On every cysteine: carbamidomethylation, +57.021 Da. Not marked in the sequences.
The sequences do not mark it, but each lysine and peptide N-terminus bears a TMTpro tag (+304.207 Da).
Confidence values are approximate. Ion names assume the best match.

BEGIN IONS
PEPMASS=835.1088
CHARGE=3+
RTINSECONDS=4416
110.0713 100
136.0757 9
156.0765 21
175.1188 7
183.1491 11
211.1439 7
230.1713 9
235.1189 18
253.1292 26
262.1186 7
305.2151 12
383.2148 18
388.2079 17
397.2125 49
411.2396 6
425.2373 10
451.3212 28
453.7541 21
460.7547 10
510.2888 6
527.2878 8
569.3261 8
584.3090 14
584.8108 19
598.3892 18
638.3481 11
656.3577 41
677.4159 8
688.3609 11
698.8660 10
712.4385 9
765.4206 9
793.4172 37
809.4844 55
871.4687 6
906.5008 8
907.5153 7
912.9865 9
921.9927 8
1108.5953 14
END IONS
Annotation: 451.3212 is y1+ +K, 598.3892 is y2+ +F, 712.4385 is y3+ +N, 809.4844 is y4+ +P, 1108.5953 is y7+ +PSD, 569.3261 is b2+ +YT, 656.3577 is b3+ +S, 793.4172 is b4+ +H, 397.2125 is b4++, 906.5008 is b5+ +L, 453.7541 is b5++, 527.2878 is b6++ +F, 584.3090 is b7++ +N, 638.3481 is b3-H2O+, 388.2079 is b4-H2O++, 765.4206 is a4+, 262.1186 is internal FN, 110.0713 is Imm-H, 136.0757 is Imm-Y, 305.2151 is whole tag, 584.8108 is b7++ isotope
Rank 1: YTSHLFNLDPSDPNFK
ID confidence: 99%
Modifications: only the fixed ones
Calculated monoisotopic mass: 2502.3040 Da
Mass error: +0.2 ppm
Share of listed intensity explained: 70%
Cleavages seen: 11 of 15
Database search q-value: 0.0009
Protein match: ESF1 homolog (ESF1, Q9H501)
Organism: Homo sapiens
Measured neutral mass: 2502.305 Da

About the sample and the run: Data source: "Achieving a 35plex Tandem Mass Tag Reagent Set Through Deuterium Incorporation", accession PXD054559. Source species: Homo sapiens. The sample: material: cells. The sample was digested using trypsin. Peptide fragmentation: HCD.